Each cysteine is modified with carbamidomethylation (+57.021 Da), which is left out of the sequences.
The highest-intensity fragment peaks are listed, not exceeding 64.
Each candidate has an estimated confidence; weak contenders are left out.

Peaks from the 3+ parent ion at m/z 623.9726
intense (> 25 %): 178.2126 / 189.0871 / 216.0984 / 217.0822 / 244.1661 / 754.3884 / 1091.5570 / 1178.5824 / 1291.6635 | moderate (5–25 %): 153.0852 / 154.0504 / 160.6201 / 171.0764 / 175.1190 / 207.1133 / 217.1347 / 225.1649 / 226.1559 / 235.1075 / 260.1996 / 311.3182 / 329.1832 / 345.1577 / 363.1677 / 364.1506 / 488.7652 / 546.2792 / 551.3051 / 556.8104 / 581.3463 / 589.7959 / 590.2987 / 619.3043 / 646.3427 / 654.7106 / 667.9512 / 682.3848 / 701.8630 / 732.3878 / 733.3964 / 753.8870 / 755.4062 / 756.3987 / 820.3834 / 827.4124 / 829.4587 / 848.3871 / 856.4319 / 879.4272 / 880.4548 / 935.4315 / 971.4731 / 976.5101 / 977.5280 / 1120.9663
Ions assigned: 244.1661: y(2); 581.3463: y(5); 682.3848: y(6); 829.4587: y(7); 976.5101: y(8); 488.7652: y(8)^2+; 1091.5570: y(9); 546.2792: y(9)^2+; 1178.5824: y(10); 589.7959: y(10)^2+; 1291.6635: y(11); 646.3427: y(11)^2+; 753.8870: y(13)^2+; 827.4124: y(14)^2+; 217.0822: b(2); 364.1506: b(3); 226.1559: y(2)-H2O; 701.8630: y(12)-NH3^2+; 189.0871: a(2); 207.1133: FS-CO internal; 216.0984: SQ internal; 235.1075: FS internal; 329.1832: SQL internal; 345.1577: FSQ-H2O internal; 363.1677: FSQ internal; 590.2987: y(10)^2+ M+1; 754.3884: y(13)^2+ M+1
Best match: SEFSQLSN(deam)FFTHSLPK (confident)
PTMs: deamidation on N8
Chemical formula: C86H124N20O27
Matched intensity: 67%
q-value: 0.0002
From protein: Histidine-rich glycoprotein (HRG, F6ZZL9)
Position in protein: 510-525
Organism: Macaca mulatta
Neutral mass: 1868.896 Da

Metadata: In terms of species, the sample is from Macaca mulatta. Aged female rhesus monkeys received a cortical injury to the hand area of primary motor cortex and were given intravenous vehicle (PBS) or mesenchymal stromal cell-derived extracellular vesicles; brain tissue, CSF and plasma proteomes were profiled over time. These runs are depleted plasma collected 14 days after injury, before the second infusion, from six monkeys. Experimental condition: material: depleted plasma; health: cortical injury of primary motor cortex; time: 14 days after injury (before second infusion). The enzyme used for digestion was trypsin. Fragmentation: HCD; instrument: Orbitrap Fusion Lumos.